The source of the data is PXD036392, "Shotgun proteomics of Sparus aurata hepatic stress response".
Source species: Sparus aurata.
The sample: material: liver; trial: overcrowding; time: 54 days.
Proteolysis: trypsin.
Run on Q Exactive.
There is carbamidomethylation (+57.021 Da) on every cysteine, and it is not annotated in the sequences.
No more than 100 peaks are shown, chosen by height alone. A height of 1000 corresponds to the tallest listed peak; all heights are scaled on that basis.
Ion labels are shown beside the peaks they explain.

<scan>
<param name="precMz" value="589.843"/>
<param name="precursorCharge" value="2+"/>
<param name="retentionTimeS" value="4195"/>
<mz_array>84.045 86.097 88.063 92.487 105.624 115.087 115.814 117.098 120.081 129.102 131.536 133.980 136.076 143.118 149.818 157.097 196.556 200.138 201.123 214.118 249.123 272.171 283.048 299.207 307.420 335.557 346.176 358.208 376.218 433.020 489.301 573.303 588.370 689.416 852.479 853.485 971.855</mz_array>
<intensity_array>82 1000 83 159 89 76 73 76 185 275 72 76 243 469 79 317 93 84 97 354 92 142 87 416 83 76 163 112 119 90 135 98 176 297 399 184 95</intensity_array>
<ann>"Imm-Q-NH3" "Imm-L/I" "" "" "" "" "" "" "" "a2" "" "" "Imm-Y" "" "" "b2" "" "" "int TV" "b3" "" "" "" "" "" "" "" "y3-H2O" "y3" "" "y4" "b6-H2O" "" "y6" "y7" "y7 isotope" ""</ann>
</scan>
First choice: VGGIYTVIQTK
Estimated confidence: 0.99
Modifications: none; Theoretical neutral mass: 1177.6707 Da; Bonds covered: 6 of 10; Neutral mass: 1177.671 Da; Stretches of unproven order: V1-G2, T6-V7, Q9-K11